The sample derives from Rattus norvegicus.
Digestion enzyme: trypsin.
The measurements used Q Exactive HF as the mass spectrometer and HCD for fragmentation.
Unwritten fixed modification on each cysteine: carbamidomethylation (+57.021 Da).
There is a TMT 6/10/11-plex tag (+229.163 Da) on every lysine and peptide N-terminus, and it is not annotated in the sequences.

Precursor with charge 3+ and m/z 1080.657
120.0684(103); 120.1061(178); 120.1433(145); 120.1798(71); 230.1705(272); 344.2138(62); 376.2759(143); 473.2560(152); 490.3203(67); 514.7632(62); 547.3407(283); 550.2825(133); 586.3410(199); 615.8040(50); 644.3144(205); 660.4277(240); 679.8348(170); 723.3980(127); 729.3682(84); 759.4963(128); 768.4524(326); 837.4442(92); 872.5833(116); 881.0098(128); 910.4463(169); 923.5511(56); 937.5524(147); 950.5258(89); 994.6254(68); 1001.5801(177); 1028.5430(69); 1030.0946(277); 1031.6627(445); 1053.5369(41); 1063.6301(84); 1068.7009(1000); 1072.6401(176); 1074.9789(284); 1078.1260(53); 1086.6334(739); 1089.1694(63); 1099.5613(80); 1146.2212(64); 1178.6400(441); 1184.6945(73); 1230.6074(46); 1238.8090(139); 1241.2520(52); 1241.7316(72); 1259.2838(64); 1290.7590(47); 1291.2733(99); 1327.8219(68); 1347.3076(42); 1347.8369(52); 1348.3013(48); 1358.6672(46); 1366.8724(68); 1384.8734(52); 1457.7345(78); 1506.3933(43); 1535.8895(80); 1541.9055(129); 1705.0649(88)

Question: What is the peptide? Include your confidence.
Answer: {"NELHNLLDKPQLQGIPVLVLGNK": "very strong, 99%"}

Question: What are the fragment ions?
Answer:
- y8+, 1068.7009
- b15++, 1086.6334
- y15++, 1031.6627
- b8+, 1178.6400
- b9++, 768.4524
- parent-NH3+++, 1074.9789
- y3+, 547.3407
- b14++, 1030.0946
- intact tag, 230.1705
- y4+, 660.4277
- b3+, 586.3410
- b13++, 1001.5801
- b2+, 473.2560
- b12++, 937.5524
- y1+, 376.2759
- y10+, 1238.8090
- y5+, 759.4963
- b11++, 881.0098
- b4+, 723.3980
- y6+, 872.5833
- b5+, 837.4442
- b6+, 950.5258
- y14+, 1705.0649
- b9+, 1535.8895
- b17++, 1184.6945
- y20++, 1327.8219
- y11+, 1366.8724
- y2+, 490.3203
- y19++, 1259.2838
- y16++, 1089.1694
- b1+, 344.2138
- b15-NH3++, 1078.1260
- b19++, 1290.7590
- b20++, 1347.3076

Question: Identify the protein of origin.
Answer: ADP-ribosylation factor-like protein 8B (Arl8b, Q66HA6), residues 109 to 131; number of other genes with the same peptide: 1.

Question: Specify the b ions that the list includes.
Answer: b1, b2, b3, b4, b5, b6, b8, b9, b11, b12, b13, b14, b15, b17, b19 and b20.

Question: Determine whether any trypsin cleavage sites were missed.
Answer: Missed sites: 0.

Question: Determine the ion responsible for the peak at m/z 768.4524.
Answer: You are looking at b9++ at m/z 768.4524, which corresponds to the first 9 residues (NELHNLLDK), charge 2+.